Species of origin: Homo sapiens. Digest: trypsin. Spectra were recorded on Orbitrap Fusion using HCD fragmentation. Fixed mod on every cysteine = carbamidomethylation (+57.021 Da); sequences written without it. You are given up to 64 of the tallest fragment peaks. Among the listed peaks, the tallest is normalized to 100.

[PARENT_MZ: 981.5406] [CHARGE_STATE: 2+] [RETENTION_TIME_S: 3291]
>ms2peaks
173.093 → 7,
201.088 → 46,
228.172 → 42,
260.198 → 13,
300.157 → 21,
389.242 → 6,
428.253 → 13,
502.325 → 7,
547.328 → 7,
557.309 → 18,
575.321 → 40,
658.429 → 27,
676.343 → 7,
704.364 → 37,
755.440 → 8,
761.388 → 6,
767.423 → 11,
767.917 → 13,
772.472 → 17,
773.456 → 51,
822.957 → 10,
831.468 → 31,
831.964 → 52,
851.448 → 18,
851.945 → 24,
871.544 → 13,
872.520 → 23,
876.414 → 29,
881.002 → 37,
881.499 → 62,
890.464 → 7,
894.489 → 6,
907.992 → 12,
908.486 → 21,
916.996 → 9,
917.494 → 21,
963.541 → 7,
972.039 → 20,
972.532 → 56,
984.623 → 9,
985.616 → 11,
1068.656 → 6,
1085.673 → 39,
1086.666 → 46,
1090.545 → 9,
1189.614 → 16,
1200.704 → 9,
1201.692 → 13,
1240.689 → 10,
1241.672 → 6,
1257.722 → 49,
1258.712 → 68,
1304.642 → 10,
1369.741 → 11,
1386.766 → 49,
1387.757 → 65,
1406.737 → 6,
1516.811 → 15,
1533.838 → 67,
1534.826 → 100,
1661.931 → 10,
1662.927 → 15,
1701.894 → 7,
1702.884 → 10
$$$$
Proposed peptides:
* AEVKFEGDTLVNRIELK isolated at M+1 | tentative
* AEVKFEGDTLVN[+0.9840]RIELK | speculative
Deamidation and a 13C precursor both add about 1 Da.
Source protein: Green fluorescent protein (GFP, P42212)
Fragment annotation for the first candidate: 260.20 y2 | 389.24 y3 | 502.33 y4 | 658.43 y5 | 772.47 y6 | 871.54 y7 | 984.62 y8 | 1085.67 y9 | 1200.70 y10 | 1257.72 y11 | 1386.77 y12 | 1533.84 y13 | 767.42 y13++ | 1661.93 y14 | 831.47 y14++ | 881.00 y15++ | 201.09 b2 | 300.16 b3 | 428.25 b4 | 575.32 b5 | 704.36 b6 | 761.39 b7 | 876.41 b8 | 1090.55 b10 | 1189.61 b11 | 1701.89 b15 | 851.45 b15++ | 907.99 b16++ | 755.44 y6-NH3 | 1068.66 y9-NH3 | 1240.69 y11-NH3 | 1369.74 y12-NH3 | 1516.81 y13-NH3 | 822.96 y14-NH3++ | 557.31 b5-H2O | 173.09 a2 | 547.33 a5 | 972.04 prec-H2O++ | 972.53 prec-NH3++ | 228.17 int. VK | 831.96 y14++ isotope | 851.95 b15++ isotope | 881.50 y15++ isotope | 908.49 b16++ isotope | 1387.76 y12 isotope | 1662.93 y14 isotope | 1702.88 b15 isotope